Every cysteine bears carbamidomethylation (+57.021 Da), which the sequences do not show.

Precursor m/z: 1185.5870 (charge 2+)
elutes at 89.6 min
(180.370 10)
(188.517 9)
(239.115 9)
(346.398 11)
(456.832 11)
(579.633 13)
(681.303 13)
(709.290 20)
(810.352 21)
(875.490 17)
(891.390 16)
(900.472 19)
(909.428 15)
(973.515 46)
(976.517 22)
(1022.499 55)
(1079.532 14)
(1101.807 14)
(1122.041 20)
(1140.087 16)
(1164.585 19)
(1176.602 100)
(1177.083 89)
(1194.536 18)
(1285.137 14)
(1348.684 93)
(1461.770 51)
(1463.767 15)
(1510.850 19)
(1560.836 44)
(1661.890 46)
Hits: {"[Gln->pyro-Glu]-QTPDFHTVIGDTVTGLLERCK": "highly likely"}
Mods: cyclisation to pyroglutamate on the N-terminus
Intensity explained: 78%
Protein: Nucleolar protein 11 (NOL11, Q9H8H0)
Residues: 425-445
Taxon: Homo sapiens
Stretches of unproven order: Q1-D4, F5-H6, T12-V13, G15-K21
Annotated peaks:
int. HT: 239.115
a6: 681.303
b6: 709.290
b7: 810.352
y7: 875.490
b8-H2O: 891.390
b8: 909.428
y17++: 973.515
y8: 976.517
b9: 1022.499
b10: 1079.532
precursor-H2O++: 1176.602
precursor-NH3++: 1177.083
b11: 1194.536
y12: 1348.684
y13: 1461.770
y14: 1560.836
y15: 1661.890

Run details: Taxon: Homo sapiens. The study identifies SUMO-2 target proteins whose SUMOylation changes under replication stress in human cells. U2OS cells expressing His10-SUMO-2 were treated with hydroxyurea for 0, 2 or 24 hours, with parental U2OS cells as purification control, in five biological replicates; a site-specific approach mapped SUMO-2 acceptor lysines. Cleavage enzyme: trypsin. Fragmentation technique: HCD.